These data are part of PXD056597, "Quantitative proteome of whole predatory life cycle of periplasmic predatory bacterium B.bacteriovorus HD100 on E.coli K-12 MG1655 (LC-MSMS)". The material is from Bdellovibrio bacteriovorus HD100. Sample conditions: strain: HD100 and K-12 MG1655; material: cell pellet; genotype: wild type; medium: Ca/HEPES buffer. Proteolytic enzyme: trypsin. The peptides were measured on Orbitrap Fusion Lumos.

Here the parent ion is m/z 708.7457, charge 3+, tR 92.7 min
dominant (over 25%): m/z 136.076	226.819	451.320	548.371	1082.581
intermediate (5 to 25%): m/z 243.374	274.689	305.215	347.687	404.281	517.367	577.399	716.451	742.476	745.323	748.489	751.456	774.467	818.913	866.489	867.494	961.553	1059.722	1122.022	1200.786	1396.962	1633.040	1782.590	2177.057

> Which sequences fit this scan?
[TMTpro]-VLFSDFSYLVTPK[TMTpro]
Conf.: almost certain, 99%
Runners-up: none in contention

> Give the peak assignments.
451.320  y(1)+
548.371  y(2)+
274.689  y(2)++
748.489  y(4)+
404.281  b(1)+
517.367  b(2)+
751.456  b(4)+
866.489  b(5)+
1082.581  b(7)-H2O+
136.076  immonium Y
305.215  intact tag
867.494  b(5)+ iso1

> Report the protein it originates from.
ABC transporter ATP-binding protein (Bd0995, Q6MP69), residues 303 to 315.

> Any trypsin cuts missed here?
None.

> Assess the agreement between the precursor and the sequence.
Since the calculated m/z is 708.7461, the error works out to -0.5 ppm.